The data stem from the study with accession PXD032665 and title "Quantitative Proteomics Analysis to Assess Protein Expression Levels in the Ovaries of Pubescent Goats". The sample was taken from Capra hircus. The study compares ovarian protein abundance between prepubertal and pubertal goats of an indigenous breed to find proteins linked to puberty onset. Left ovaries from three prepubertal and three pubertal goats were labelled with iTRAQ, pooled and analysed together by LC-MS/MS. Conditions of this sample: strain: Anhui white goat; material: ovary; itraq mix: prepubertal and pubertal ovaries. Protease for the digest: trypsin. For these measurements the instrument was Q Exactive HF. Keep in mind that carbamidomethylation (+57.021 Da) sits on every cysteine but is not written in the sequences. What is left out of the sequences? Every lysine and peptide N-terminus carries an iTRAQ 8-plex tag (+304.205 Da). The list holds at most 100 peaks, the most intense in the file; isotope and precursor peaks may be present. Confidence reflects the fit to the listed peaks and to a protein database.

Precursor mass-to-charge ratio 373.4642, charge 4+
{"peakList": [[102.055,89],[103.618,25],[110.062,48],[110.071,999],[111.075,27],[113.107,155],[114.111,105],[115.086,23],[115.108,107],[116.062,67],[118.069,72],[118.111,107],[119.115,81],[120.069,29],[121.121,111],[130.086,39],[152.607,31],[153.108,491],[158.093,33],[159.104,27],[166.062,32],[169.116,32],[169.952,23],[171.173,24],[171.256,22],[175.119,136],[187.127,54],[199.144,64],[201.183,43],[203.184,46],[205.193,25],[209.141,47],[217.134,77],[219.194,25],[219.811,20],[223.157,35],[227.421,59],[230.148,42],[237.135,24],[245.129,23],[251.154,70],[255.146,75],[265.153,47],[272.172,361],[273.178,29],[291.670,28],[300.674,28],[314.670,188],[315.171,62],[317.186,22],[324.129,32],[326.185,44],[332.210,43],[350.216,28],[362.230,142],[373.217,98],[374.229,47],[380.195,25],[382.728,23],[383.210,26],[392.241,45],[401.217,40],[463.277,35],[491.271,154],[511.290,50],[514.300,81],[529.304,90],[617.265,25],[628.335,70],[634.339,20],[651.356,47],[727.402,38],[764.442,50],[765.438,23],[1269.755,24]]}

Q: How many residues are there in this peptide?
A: It has 10 residues.

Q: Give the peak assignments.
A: 102.055 (imm. E); 110.071 (imm. H); 111.075 (imm. H isotope); 113.107 (reporter ion); 114.111 (reporter ion); 115.108 (reporter ion); 118.111 (reporter ion); 119.115 (reporter ion); 121.121 (reporter ion); 158.093 (y1-NH3+); 175.119 (y1+); 209.141 (int HV-CO); 237.135 (int HV); 255.146 (y2-NH3+); 272.172 (y2+); 273.178 (y2+ isotope); 314.670 (b3++); 315.171 (b3++ isotope); 326.185 (y5++); 350.216 (int HVL); 362.230 (b1+); 380.195 (int HLE); 382.728 (y6++); 401.217 (y3+); 463.277 (a2+); 491.271 (b2+); 514.300 (y4+); 628.335 (b3+); 634.339 (y5-NH3+); 651.356 (y5+); 727.402 (b4+); 764.442 (y6+); 765.438 (y6+ isotope)

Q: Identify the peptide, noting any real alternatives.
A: GEHVLHLEPR
Estimated confidence: 99%

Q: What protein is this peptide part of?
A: Semaphorin 3G (A0A8C2SMS0), residues 206 to 215 (shared; other genes: 6).

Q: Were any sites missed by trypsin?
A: None present.